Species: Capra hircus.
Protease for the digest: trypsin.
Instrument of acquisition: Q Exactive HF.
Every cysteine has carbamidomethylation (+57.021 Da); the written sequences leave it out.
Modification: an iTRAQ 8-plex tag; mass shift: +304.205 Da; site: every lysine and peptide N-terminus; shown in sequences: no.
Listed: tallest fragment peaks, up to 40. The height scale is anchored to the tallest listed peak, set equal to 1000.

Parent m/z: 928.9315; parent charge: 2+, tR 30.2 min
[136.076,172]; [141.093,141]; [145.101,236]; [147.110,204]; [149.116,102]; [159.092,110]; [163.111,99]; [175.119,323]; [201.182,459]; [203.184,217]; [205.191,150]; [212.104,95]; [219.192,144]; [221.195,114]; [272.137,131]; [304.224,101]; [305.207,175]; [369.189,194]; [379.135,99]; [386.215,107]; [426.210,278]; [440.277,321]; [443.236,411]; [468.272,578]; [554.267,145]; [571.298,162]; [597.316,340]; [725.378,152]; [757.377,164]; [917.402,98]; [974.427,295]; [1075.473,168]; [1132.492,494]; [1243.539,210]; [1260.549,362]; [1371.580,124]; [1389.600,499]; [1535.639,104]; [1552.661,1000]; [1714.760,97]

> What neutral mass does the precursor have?
1855.848 Da, the result of (m/z minus 1.00728) times 2.

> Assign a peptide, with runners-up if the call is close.
YEQGTGCWQGPNR, 0.99

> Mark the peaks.
136.08 [Imm-Y], 159.09 [Imm-W], 175.12 [y1], 212.10 [int PN], 272.14 [y2-NH3], 369.19 [y3-NH3], 386.22 [y3], 426.21 [y4-NH3], 440.28 [a1], 443.24 [y4], 468.27 [b1], 554.27 [y5-NH3], 571.30 [y5], 597.32 [b2], 725.38 [b3], 757.38 [y6], 917.40 [y7], 974.43 [y8], 1075.47 [y9], 1132.49 [y10], 1243.54 [y11-NH3], 1260.55 [y11], 1371.58 [y12-H2O], 1389.60 [y12]

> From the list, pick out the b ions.
b1, b2 and b3.

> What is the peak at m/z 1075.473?
Peak at m/z 1075.473, assigned y9: the last 9 residues (TGCWQGPNR), charge 1+.